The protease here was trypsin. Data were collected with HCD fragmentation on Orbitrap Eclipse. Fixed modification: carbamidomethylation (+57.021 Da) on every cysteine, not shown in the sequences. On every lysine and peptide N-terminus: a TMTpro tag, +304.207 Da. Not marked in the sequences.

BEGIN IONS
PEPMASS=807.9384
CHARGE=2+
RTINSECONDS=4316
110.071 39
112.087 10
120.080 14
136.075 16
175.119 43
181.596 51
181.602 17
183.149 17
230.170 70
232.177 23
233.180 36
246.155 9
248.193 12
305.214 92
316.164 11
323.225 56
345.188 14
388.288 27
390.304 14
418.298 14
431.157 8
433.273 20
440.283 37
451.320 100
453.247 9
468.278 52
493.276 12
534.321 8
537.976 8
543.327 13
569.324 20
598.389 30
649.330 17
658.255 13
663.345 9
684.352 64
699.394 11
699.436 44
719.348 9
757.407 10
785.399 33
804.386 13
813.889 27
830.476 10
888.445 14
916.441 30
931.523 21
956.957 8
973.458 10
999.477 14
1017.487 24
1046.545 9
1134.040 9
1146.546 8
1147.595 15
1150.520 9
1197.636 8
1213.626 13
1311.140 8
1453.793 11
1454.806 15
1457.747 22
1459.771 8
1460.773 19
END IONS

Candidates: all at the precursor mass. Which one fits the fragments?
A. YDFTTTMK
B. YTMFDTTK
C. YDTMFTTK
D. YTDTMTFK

(D)

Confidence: 99%
Ions assigned:
- y1, 451.320
- cleaved tag, 305.214
- b3, 684.352
- b1, 468.278
- y3, 699.436
- a1, 440.283
- b4, 785.399
- b5, 916.441
- y2, 598.389
- b6, 1017.487
- y5, 931.523
- b2, 569.324
- immonium Y, 136.075
- y7, 1147.595
- a5, 888.445
- immonium F, 120.080
- b6-H2O, 999.477
- a4, 757.407
- y4, 830.476
- y6, 1046.545
- b7-H2O, 1146.546